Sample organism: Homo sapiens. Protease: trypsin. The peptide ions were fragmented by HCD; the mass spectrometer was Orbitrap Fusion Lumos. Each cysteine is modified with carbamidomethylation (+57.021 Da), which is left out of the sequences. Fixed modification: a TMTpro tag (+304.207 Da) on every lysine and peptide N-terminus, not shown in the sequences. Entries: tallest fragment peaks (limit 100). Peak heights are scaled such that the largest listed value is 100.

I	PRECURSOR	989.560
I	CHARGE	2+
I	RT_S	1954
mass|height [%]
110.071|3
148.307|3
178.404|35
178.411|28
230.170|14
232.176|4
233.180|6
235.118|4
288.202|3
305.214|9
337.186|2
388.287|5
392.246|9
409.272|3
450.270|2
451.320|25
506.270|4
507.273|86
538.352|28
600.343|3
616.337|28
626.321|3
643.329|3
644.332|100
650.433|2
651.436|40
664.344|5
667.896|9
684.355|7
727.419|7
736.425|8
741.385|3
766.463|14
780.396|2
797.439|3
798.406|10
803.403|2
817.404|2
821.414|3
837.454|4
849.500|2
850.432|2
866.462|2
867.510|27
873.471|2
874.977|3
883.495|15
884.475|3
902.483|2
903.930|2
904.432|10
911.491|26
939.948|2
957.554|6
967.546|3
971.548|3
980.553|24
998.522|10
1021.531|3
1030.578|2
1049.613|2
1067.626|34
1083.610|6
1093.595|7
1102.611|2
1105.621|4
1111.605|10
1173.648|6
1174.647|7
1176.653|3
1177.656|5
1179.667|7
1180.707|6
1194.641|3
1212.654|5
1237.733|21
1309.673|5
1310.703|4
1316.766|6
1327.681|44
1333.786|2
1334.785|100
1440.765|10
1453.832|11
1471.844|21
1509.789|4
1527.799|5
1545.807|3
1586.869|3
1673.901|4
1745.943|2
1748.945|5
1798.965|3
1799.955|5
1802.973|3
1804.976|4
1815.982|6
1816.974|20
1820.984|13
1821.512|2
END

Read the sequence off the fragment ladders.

The precursor m/z of 989.560 at charge 2+ translates to a neutral mass of 1977.105 Da.

y series, C-terminal end first, starting from the mass of water plus a proton (19.018):
y1 451.320: +432.302 = K(+304.21)
y2 538.352: +87.032 = S
y3 651.436: +113.084 = L/I
y4 766.463: +115.027 = D
y5 867.510: +101.047 = T
y7 1067.626: +200.116 = a mass that would fit L/I + S, or T + V
y8 1180.707: +113.081 = L/I
y9 1237.733: +57.026 = G
y10 1334.785: +97.052 = P
y11 1471.844: +137.059 = H
y12 1586.869: +115.025 = D
Delta mass, final y ion to intact peptide (MH+): 391.24 = S with the terminal +304.21

Stepping through the b ions from the N-terminus, beginning from a proton (1.007):
b1 392.246: +391.239 = S with the terminal +304.21
b2 507.273: +115.027 = D
b3 644.332: +137.059 = H
b4 741.385: +97.053 = P
b5 798.406: +57.021 = G
b6 911.491: +113.085 = L/I
b7 998.522: +87.031 = S
b8 1111.605: +113.083 = L/I
b9 1212.654: +101.049 = T
b10 1327.681: +115.027 = D
b11 1440.765: +113.084 = L/I
b12 1527.799: +87.034 = S
The gap from the last b ion to the whole peptide (MH+, less water) is 432.30, which corresponds to K(+304.21)

The spectrum is assigned to SDHPGISITDLSK, calculated mass 1977.103 Da. The mass differences alone cannot distinguish L from I.

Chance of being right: 99%
What each peak is: y(1) = 451.320, y(2) = 538.352, y(3) = 651.436, y(4) = 766.463, y(5) = 867.510, y(7) = 1067.626, y(8) = 1180.707, y(9) = 1237.733, y(10) = 1334.785, y(10)^2+ = 667.896, y(11) = 1471.844, y(11)^2+ = 736.425, y(12) = 1586.869, b(1) = 392.246, b(2) = 507.273, b(3) = 644.332, b(4) = 741.385, b(5) = 798.406, b(6) = 911.491, b(7) = 998.522, b(8) = 1111.605, b(9) = 1212.654, b(10) = 1327.681, b(10)^2+ = 664.344, b(11) = 1440.765, b(12) = 1527.799, y(5)-18 = 849.500, y(7)-18 = 1049.613, y(10)-18 = 1316.766, y(11)-18 = 1453.832, y(11)-18^2+ = 727.419, b(3)-18 = 626.321, b(5)-18 = 780.396, b(8)-18 = 1093.595, b(9)-18 = 1194.641, b(10)-18 = 1309.673, b(12)-18 = 1509.789, a(3) = 616.337, a(6) = 883.495, a(8) = 1083.610, parent-18^2+ = 980.553, int. HP = 235.118, H immonium = 110.071, tag ion = 305.214